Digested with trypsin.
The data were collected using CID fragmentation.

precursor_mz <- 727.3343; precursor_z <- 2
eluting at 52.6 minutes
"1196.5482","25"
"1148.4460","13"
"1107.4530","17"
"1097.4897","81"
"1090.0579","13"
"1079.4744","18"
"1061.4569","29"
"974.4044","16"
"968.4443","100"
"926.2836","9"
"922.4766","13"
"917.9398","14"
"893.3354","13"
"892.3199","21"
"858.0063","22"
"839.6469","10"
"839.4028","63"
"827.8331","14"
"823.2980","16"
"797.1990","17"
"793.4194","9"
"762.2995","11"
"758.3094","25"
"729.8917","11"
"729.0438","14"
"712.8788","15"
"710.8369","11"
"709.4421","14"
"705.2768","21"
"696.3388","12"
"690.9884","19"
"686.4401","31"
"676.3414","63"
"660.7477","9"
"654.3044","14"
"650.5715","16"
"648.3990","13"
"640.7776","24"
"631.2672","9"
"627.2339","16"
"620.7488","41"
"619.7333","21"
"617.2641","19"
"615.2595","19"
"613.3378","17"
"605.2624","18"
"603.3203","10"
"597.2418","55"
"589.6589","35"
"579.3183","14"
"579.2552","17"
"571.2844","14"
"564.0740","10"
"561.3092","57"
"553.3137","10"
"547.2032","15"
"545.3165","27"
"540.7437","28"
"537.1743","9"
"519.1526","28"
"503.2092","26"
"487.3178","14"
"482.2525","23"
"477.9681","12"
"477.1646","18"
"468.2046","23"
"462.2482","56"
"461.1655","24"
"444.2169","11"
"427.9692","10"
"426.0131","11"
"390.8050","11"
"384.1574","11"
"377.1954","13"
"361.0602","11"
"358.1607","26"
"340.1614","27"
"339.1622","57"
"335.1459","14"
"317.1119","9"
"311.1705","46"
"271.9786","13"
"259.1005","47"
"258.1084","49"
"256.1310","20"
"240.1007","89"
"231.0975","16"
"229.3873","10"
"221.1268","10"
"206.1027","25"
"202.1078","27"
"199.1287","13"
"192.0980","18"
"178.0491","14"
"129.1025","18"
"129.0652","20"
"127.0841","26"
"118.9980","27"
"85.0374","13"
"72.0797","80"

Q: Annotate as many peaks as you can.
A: 72.0797 [Imm-V], 240.1007 [b2-H2O], 258.1084 [b2], 339.1622 [b3-H2O], 358.1607 [internal VEE], 462.2482 [y3], 468.2046 [b4-H2O], 540.7437 [y8-NH3++], 561.3092 [y4], 597.2418 [b5-H2O], 615.2595 [b5], 654.3044 [y10-NH3++], 676.3414 [y5], 839.4028 [y6], 893.3354 [b7], 968.4443 [y7], 974.4044 [b8-H2O], 1079.4744 [y8-H2O], 1097.4897 [y8], 1196.5482 [y9]

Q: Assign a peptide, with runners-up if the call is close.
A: EQVEEYDVTWR, 0.99

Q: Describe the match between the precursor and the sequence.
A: With a calculated m/z of 727.3333, the error comes to +1.3 ppm.